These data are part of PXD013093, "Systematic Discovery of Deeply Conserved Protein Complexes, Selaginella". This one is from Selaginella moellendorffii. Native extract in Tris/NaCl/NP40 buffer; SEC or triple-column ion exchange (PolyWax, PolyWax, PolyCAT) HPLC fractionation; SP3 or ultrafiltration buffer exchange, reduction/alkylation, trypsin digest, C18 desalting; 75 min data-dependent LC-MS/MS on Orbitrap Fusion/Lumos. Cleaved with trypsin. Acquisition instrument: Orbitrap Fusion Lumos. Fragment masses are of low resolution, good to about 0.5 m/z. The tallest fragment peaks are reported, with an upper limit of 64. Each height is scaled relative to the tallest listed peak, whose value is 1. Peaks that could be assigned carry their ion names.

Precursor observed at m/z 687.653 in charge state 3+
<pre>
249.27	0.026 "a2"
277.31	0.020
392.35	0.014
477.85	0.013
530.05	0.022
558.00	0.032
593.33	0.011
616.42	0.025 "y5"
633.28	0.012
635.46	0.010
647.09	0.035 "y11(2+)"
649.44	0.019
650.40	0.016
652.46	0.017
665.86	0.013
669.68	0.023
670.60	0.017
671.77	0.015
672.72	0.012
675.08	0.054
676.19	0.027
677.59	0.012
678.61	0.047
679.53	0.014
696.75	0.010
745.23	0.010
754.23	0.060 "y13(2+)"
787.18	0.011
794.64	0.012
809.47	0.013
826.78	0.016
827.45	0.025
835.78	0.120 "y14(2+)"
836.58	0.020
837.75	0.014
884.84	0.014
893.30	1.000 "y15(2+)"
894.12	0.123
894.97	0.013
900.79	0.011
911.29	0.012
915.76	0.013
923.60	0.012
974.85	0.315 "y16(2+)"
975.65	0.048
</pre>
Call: IYDYDVYNDLGNPDKEK
Estimated probability: 99%
Close rivals: nothing close
Theoretical neutral mass: 2059.9375 Da; Explained intensity: 66%; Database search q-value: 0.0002; Organism: Selaginella moellendorffii; Precursor neutral mass: 2059.937 Da; Order not shown by the fragments: D5-V6, Y7-N12, P13-K17